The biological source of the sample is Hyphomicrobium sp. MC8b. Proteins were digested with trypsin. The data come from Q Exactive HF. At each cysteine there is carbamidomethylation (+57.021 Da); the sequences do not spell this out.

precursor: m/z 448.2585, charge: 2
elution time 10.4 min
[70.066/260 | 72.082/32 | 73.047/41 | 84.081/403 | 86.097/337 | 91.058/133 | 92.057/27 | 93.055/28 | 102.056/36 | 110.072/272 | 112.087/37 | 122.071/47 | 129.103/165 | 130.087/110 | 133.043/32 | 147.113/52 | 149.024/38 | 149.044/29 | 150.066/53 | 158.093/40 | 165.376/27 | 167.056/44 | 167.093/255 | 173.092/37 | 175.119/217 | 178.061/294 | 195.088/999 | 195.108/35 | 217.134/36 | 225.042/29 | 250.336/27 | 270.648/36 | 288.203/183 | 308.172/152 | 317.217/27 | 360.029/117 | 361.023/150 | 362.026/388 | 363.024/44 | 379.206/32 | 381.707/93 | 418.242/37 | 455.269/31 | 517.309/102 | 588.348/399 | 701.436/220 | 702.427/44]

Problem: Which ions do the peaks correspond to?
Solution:
72.082: imm V
86.097: imm L/I
110.072: imm H
112.087: imm R-NH3
158.093: y(1)-NH3
167.093: a(2)
173.092: internal AT
175.119: y(1)
195.088: b(2)
308.172: b(3)
379.206: b(4)
418.242: y(4)
517.309: y(5)
588.348: y(6)
701.436: y(7)

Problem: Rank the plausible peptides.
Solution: GHIAVATAR, probability 99%

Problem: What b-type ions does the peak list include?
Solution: b2, b3 and b4.